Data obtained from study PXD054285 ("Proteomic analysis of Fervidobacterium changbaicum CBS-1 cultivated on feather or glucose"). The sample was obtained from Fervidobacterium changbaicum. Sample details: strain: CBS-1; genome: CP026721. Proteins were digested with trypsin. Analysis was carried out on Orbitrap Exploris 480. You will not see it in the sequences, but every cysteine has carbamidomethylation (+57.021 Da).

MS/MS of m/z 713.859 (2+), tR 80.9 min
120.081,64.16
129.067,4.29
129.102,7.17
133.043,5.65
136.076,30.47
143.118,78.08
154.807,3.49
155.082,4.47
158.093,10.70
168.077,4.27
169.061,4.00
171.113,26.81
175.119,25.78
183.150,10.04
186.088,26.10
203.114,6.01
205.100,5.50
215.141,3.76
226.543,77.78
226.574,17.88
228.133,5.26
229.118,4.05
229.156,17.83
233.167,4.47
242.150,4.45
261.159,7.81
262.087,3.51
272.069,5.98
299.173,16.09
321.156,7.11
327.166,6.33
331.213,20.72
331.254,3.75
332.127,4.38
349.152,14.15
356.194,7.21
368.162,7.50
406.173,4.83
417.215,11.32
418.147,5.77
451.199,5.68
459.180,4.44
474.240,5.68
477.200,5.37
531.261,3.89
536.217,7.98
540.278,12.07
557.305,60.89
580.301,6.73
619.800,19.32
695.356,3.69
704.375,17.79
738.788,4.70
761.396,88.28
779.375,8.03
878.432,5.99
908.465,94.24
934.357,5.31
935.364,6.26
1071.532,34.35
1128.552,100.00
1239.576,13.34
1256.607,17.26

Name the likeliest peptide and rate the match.
GIQGYFGFPEGVR (confidence 0.99)

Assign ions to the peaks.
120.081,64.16 immonium F
129.067,4.29 unassigned
129.102,7.17 unassigned
133.043,5.65 unassigned
136.076,30.47 immonium Y
143.118,78.08 a2
154.807,3.49 unassigned
155.082,4.47 unassigned
158.093,10.70 y1-NH3
168.077,4.27 unassigned
169.061,4.00 unassigned
171.113,26.81 b2
175.119,25.78 y1
183.150,10.04 unassigned
186.088,26.10 int. QG
203.114,6.01 unassigned
205.100,5.50 int. FG
215.141,3.76 unassigned
226.543,77.78 unassigned
226.574,17.88 unassigned
228.133,5.26 unassigned
229.118,4.05 unassigned
229.156,17.83 unassigned
233.167,4.47 unassigned
242.150,4.45 int. IQ
261.159,7.81 unassigned
262.087,3.51 unassigned
272.069,5.98 unassigned
299.173,16.09 b3
321.156,7.11 unassigned
327.166,6.33 unassigned
331.213,20.72 y3
331.254,3.75 unassigned
332.127,4.38 unassigned
349.152,14.15 int. QGY
356.194,7.21 b4
368.162,7.50 int. GYF
406.173,4.83 unassigned
417.215,11.32 unassigned
418.147,5.77 unassigned
451.199,5.68 unassigned
459.180,4.44 unassigned
474.240,5.68 unassigned
477.200,5.37 unassigned
531.261,3.89 unassigned
536.217,7.98 unassigned
540.278,12.07 y5-NH3
557.305,60.89 y5
580.301,6.73 unassigned
619.800,19.32 y11-H2O^2
695.356,3.69 unassigned
704.375,17.79 y6
738.788,4.70 unassigned
761.396,88.28 y7
779.375,8.03 unassigned
878.432,5.99 unassigned
908.465,94.24 y8
934.357,5.31 unassigned
935.364,6.26 unassigned
1071.532,34.35 y9
1128.552,100.00 y10
1239.576,13.34 y11-NH3
1256.607,17.26 y11

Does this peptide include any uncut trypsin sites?
The peptide contains none.

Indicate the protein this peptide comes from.
ABC transporter substrate-binding protein (CBS1_04840, A0ABX5QRL8), residues 589 to 601.

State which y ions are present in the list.
y1, y3, y5, y6, y7, y8, y9, y10 and y11.

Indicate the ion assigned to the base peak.
You are looking at y10 at m/z 1128.552, which corresponds to the last 10 residues (GYFGFPEGVR), charge 1+.